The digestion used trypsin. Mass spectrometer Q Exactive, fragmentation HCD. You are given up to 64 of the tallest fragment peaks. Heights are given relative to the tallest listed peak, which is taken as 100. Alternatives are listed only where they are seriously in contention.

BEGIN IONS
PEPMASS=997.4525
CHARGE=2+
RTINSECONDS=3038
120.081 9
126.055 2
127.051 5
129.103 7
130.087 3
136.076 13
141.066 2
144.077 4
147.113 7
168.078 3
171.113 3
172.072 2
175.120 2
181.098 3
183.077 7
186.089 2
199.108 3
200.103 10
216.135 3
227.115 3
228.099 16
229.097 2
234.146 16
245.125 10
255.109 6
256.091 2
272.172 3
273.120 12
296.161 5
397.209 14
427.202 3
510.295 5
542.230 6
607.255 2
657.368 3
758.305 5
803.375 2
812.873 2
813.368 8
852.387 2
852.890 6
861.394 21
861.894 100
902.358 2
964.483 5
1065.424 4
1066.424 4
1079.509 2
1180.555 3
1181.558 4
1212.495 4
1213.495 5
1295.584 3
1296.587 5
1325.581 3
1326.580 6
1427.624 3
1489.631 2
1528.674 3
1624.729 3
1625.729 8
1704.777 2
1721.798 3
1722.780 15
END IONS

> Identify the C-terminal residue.
Lysine (K).

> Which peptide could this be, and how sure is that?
{"(cam)-NTPPTMDTDGSYFLYSK": "strong"}

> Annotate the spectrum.
147.113,y1+
234.146,y2+
397.209,y3+
510.295,y4+
657.368,y5+
964.483,y8+
1079.509,y9+
1180.555,y10+
1295.584,y11+
1624.729,y14+
812.873,y14++
861.394,y15++
172.072,b1+
273.120,b2+
129.103,y1-H2O+
130.087,y1-NH3+
216.135,y2-H2O+
852.387,y15-H2O++
255.109,b2-H2O+
256.091,b2-NH3+
144.077,a1+
245.125,a2+
296.161,TPP internal
427.202,PPTM internal
542.230,PPTMD internal
120.081,Imm-F
136.076,Imm-Y
1181.558,y10+ iso1